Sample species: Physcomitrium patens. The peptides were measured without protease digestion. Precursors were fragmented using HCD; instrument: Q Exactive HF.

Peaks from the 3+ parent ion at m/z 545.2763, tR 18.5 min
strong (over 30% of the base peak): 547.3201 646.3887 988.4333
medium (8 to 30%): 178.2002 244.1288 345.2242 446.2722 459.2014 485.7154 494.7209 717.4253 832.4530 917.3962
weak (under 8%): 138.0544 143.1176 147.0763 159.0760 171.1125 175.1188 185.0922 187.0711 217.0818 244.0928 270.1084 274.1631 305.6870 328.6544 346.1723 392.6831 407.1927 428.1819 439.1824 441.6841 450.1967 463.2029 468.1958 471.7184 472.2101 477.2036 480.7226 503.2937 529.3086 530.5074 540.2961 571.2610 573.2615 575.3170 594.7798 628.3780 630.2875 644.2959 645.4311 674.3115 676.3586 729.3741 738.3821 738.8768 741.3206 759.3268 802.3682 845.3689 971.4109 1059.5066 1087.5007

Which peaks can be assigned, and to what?
y5 = 547.32 | b9 = 988.43 | y6 = 646.39 | y4 = 446.27 | b8 = 917.40 | b8^2 = 459.20 | y8 = 832.45 | y7 = 717.43 | y3 = 345.22 | b9-H2O^2 = 485.72 | b9^2 = 494.72 | b8-H2O^2 = 450.20 | b7 = 802.37 | b10 = 1087.50 | b6 = 674.31 | b2 = 159.08 | b5 = 573.26 | b9-NH3 = 971.41 | b7-H2O^2 = 392.68 | y5-H2O = 529.31 | y1 = 175.12 | y13-H2O^2 = 729.37 | internal-AV = 171.11 | y5^2 = 274.16 | internal-AV-CO = 143.12 | b11^2 = 594.78 | y13^2 = 738.38 | b3-H2O = 270.11 | a10 = 1059.51 | internal-QD = 244.09 | b6-H2O^2 = 328.65 | y6-H2O = 628.38 | internal-DA = 187.07

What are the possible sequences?
1. GTERETQDAVTTGIR 99%

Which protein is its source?
Uncharacterized protein (LOC112274375, A0A2K1IRI1), residues 96 to 110.

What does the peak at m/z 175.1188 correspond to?
The peak at m/z 175.1188 is y1: the last residue (R), charge 1+.

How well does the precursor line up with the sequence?
Error +0.2 ppm vs. calculated m/z 545.2762.